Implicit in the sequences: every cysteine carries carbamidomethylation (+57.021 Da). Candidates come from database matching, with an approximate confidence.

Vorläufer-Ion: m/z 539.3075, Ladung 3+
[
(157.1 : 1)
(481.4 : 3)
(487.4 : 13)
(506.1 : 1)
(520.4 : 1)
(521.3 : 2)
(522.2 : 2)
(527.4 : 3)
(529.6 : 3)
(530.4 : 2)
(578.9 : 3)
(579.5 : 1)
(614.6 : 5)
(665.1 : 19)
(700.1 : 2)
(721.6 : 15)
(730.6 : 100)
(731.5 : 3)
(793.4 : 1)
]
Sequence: GVMTAVEVVVENLKK
Confidence in the match: 0.90
PTMs: none | Chemical formula: C71H126N18O22S | Precursor mass error: -0.5 ppm | Observed mass: 1614.901 Da
Annotation:
y9 2+: 529.6
y10 2+: 578.9
y12 2+: 665.1
y13 3+: 487.4
b2: 157.1
y13-H2O 2+: 721.6
y13 2+ or y6: 730.6

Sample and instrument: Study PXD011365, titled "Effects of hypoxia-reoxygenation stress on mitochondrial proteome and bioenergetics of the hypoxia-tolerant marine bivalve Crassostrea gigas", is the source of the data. The sample was sourced from Magallana gigas. Sample conditions: material: gill mitochondria; extract: phosphoprotein-enriched mitochondrial proteins. Cleaved with trypsin. Expect fragment mass errors of up to 0.5 m/z.